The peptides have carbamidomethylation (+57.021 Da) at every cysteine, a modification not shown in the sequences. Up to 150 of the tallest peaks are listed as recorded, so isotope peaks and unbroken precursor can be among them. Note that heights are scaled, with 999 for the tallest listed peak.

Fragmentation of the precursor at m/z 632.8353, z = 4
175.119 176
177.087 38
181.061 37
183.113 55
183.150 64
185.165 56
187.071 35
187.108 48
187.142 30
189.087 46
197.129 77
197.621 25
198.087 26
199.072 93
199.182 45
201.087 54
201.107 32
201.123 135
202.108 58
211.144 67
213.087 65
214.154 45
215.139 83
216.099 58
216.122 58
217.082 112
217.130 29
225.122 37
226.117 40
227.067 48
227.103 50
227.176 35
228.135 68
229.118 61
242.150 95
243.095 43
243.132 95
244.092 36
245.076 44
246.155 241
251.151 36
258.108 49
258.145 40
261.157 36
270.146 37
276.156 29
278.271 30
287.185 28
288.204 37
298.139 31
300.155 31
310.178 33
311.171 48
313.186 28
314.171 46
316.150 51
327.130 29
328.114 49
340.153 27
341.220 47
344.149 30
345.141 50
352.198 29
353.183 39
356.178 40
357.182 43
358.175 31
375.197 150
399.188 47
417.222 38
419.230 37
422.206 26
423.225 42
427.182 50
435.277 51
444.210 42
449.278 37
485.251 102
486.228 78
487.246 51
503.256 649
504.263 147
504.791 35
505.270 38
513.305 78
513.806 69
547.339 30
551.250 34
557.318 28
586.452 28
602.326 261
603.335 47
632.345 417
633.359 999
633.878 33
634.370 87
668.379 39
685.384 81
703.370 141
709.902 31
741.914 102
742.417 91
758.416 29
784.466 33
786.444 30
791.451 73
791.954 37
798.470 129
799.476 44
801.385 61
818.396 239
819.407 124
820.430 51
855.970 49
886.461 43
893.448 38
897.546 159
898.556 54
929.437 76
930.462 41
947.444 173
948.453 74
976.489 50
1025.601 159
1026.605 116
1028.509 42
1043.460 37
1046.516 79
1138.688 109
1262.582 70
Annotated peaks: {"175.119": "y1", "246.155": "y2", "375.197": "y3", "503.256": "y4", "602.326": "y5", "703.370": "y6", "818.396": "y7", "947.444": "y8", "1046.516": "y9", "1262.582": "y11", "685.384": "b6", "798.470": "b7", "897.546": "b8", "449.278": "b8(2+)", "1025.601": "b9", "513.305": "b9(2+)", "1138.688": "b10", "741.914": "b13(2+)", "791.451": "b14(2+)", "855.970": "b15(2+)", "357.182": "y3-H2O", "358.175": "y3-NH3", "485.251": "y4-H2O", "486.228": "y4-NH3", "801.385": "y7-NH3", "929.437": "y8-H2O", "1028.509": "y9-H2O", "504.791": "b9-NH3(2+)", "668.379": "b12-H2O(2+)", "183.113": "int. TV-H2O", "187.071": "int. AD", "189.087": "int. SE-CO", "198.087": "int. QS-H2O", "199.072": "int. SE-H2O", "201.087": "int. EA", "201.123": "int. TV", "214.154": "int. QI-CO", "215.139": "int. LE-CO", "216.099": "int. QS", "217.082": "int. SE", "225.122": "int. LE-H2O", "227.067": "int. ED-H2O", "228.135": "int. VQ", "229.118": "int. DL", "242.150": "int. QI", "243.132": "int. LE", "245.076": "int. ED", "258.108": "int. QE", "298.139": "int. SEV-H2O", "300.155": "int. ADL", "314.171": "int. LEA", "316.150": "int. SEV", "327.130": "int. QSE-H2O", "341.220": "int. LVQ", "345.141": "int. QSE", "444.210": "int. QSEV", "504.263": "y4 iso1", "505.270": "y4 iso2", "513.806": "b9(2+) iso1", "603.335": "y5 iso1", "742.417": "b13(2+) iso1", "791.954": "b14(2+) iso1", "799.476": "b7 iso1", "898.556": "b8 iso1", "948.453": "y8 iso1", "1026.605": "b9 iso1"}
Candidates, best first:
#1 KKLEADLVQIQSEVEDTVQEAR, probability 99%
Mods: none | Formula: C107H182N30O40 | Calculated monoisotopic mass: 2527.3130 Da | Mass error: -0.3 ppm | Explained intensity: 60% | Backbone bonds with an ion: 15 of 21 | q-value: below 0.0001 | Measured neutral mass: 2527.312 Da | Order not fixed by the main ion series: K1-D6, S12-E13

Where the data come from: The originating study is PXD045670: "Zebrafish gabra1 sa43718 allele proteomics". The material is from Danio rerio. Conditions of this sample: material: whole brain homogenate. Enzyme: trypsin. Measurements were performed with Q Exactive as the instrument.